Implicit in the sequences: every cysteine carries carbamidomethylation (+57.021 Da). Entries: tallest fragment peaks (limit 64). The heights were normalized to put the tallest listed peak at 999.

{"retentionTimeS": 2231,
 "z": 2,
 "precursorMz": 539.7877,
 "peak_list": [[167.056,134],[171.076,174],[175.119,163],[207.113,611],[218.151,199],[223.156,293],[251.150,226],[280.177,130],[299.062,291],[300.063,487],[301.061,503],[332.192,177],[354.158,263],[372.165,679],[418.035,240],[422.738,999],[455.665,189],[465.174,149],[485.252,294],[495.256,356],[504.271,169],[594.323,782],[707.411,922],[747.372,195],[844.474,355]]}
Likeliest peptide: AYHIVYNAK (99%)
Modified residues: none | Elemental formula: C51H75N13O13 | Calculated monoisotopic mass: 1077.5607 Da | Matched intensity: 73% | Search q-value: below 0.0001 | Protein: Gamma-glutamyl phosphate reductase (proA, O67166) | Taxon: Aquifex aeolicus | Precursor neutral mass: 1077.561 Da
Annotated peaks:
218.151 → y_2
332.192 → y_3
495.256 → y_4
594.323 → y_5
707.411 → y_6
844.474 → y_7
422.738 → y_7^2
504.271 → y_8^2
372.165 → b_3
485.252 → b_4
747.372 → b_6
354.158 → b_3-18
207.113 → a_2
223.156 → HI-28 internal
251.150 → HI internal

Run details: Sample from Aquifex aeolicus. Sample conditions: strain: VF5; material: cells; medium: SME mineral medium with H2/CO2 and thiosulfate; time: late exponential phase; extract: soluble fraction. Digested with trypsin. For these measurements the instrument was Q Exactive and fragmentation was done by HCD.